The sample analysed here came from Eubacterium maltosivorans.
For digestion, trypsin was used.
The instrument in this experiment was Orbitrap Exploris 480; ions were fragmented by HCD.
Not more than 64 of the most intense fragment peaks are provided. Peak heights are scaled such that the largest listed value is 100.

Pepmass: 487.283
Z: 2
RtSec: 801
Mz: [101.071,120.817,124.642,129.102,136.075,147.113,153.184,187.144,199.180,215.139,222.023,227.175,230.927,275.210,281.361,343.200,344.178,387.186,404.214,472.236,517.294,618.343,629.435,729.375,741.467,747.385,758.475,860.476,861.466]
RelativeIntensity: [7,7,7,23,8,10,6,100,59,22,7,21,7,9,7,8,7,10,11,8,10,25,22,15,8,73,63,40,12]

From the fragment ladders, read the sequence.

Precursor at m/z 487.283 and 2+, hence neutral mass 972.551 Da.

The y series is read from the C-terminus and starts from water plus a proton (19.018):
y1 147.113: +128.095 = K
y3 404.214: +257.101 = a gap, perhaps A + W, or E + Q
y4 517.294: +113.080 = L/I
y5 618.343: +101.049 = T
y6 747.385: +129.042 = E
y7 860.476: +113.091 = L/I
Final y -> MH+: 113.08 = L/I

Together the steps give LLETL[gap 257.101]K, with each open stretch written as its mass. I and L are not distinguished.

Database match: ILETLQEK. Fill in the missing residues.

- QE: calculated 257.101, observed 257.101
Peptide mass: 972.549 Da (calculated).

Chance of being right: 0.99
Peak assignments:
- y1, 147.11
- y3, 404.21
- y4, 517.29
- y5, 618.34
- y6, 747.39
- y7, 860.48
- b2, 227.18
- y1-H2O, 129.10
- y3-NH3, 387.19
- y6-H2O, 729.38
- a2, 199.18
- internal-TL-CO, 187.14
- internal-TL, 215.14
- internal-TLQ, 343.20
- internal-LET, 344.18
- internal-ETLQ, 472.24
- Imm-Q, 101.07